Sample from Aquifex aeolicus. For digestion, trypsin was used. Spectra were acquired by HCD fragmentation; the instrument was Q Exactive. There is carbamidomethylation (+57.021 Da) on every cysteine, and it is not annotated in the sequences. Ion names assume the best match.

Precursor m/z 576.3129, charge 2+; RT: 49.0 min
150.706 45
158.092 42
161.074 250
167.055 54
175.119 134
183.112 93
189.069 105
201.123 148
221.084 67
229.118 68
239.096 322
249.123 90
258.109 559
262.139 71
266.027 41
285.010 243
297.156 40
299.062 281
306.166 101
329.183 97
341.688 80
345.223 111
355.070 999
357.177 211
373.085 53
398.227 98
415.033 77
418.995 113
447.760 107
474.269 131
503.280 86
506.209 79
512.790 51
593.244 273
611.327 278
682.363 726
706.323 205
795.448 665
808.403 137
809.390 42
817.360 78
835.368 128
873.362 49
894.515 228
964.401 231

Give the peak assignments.
y6 = 682.36, y7 = 795.45, b3 = 258.11, y5 = 611.33, y8 = 894.52, b4 = 357.18, internal EV-CO = 201.12, y1 = 175.12, y4 = 474.27, y3 = 345.22, y8²⁺ = 447.76, y5²⁺ = 306.17, y7²⁺ = 398.23, a4 = 329.18, y9-H2O²⁺ = 503.28, y6²⁺ = 341.69, internal EV = 229.12, y1-NH3 = 158.09

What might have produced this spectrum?
#1 GAEVIAHEGLR (99%)

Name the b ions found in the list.
b3 and b4.